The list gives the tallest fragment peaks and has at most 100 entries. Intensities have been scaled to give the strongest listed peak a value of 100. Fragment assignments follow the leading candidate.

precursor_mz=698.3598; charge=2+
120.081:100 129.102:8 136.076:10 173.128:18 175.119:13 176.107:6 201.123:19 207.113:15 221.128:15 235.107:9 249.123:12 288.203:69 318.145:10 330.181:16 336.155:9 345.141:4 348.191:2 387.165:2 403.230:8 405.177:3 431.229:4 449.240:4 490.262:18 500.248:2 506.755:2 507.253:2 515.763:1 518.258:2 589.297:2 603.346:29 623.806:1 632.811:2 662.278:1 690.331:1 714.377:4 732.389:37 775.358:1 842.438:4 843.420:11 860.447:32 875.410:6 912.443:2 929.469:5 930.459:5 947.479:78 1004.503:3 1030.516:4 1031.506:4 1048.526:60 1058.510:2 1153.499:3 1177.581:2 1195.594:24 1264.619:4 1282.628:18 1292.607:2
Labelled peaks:
| m/z | ion |
|---|---|
| 175.12 | y1+ |
| 288.20 | y2+ |
| 403.23 | y3+ |
| 490.26 | y4+ |
| 603.35 | y5+ |
| 732.39 | y6+ |
| 860.45 | y7+ |
| 947.48 | y8+ |
| 1048.53 | y9+ |
| 1195.59 | y10+ |
| 1282.63 | y11+ |
| 201.12 | b2+ |
| 348.19 | b3+ |
| 449.24 | b4+ |
| 714.38 | y6-H2O+ |
| 842.44 | y7-H2O+ |
| 843.42 | y7-NH3+ |
| 929.47 | y8-H2O+ |
| 930.46 | y8-NH3+ |
| 1030.52 | y9-H2O+ |
| 1031.51 | y9-NH3+ |
| 515.76 | y9-H2O++ |
| 1177.58 | y10-H2O+ |
| 589.30 | y10-H2O++ |
| 1264.62 | y11-H2O+ |
| 632.81 | y11-H2O++ |
| 330.18 | b3-H2O+ |
| 431.23 | b4-H2O+ |
| 518.26 | b5-H2O+ |
| 775.36 | b7-H2O+ |
| 173.13 | a2+ |
| 207.11 | internal-SF-CO |
| 221.13 | internal-FT-CO |
| 235.11 | internal-SF |
| 249.12 | internal-FT |
| 318.15 | internal-SFT-H2O |
| 336.16 | internal-SFT |
| 345.14 | internal-SQE |
| 120.08 | imm. F |
Interpretation: LSFTSQELSDLR, 99%
PTMs: none | Intensity explained: 92% | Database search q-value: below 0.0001 | Taxon: Homo sapiens | Neutral mass: 1394.705 Da | Residues the ladder does not order: none

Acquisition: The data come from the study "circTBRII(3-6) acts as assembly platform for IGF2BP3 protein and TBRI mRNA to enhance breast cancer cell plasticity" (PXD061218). Biological source: Homo sapiens. Sample conditions: strain: MDA-MB-231; material: cell lysate; extract: RNA pull-down with biotinylated antisense probe, on-bead tryptic digest. Protein digestion was performed with trypsin. Data were collected with HCD fragmentation on Orbitrap Exploris 480.